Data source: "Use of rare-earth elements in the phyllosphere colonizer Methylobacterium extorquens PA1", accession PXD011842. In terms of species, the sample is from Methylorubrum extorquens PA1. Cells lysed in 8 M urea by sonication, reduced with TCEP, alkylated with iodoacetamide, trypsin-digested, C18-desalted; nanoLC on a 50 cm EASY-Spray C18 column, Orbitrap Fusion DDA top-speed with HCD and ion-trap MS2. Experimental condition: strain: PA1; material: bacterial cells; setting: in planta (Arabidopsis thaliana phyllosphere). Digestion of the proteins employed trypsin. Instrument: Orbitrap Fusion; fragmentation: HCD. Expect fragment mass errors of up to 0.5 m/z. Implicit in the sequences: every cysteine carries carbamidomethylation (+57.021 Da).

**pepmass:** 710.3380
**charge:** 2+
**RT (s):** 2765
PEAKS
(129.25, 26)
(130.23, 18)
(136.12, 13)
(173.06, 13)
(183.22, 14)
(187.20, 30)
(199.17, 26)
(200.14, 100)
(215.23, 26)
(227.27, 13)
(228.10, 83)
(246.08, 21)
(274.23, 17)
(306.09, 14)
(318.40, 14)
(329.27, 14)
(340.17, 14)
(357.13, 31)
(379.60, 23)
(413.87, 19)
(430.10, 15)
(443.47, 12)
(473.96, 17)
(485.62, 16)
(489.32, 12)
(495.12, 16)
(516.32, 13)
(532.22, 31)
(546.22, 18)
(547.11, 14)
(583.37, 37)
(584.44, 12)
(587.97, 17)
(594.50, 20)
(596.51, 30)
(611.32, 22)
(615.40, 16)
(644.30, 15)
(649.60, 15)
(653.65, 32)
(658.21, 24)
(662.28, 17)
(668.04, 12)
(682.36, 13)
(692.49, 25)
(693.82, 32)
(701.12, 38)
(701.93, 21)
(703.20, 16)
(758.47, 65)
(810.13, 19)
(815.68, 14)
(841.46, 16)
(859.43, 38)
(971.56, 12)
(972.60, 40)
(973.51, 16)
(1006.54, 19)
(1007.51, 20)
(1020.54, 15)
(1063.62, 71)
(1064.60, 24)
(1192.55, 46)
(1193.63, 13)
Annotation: y4 = 546.22, y6 +PD = 758.47, y7 +T = 859.43, y8 +F = 1006.54, y9 +G = 1063.62, y9^2+ = 532.22, y10 +E = 1192.55, y11^2+ +L = 653.65, b2 +NL = 228.10, b3 +E = 357.13, b6 +GFT = 662.28, y7-H2O = 841.46, b3-NH3 = 340.17, a2 = 200.14, a3 = 329.27, b6-H2O or y5-NH3 = 644.30, precursor-H2O^2+ = 701.12, y9 isotope = 1064.60, y10 isotope = 1193.63
ID: NLEGFTPDHSFR
P(correct): 99%
Could also be: none
Chemical formula: C63H90N18O20
Precursor mass error: +2.5 ppm
Intensity explained: 45%
Bond coverage: 7 of 11
Stretches of unproven order: P7-D8, H9-R12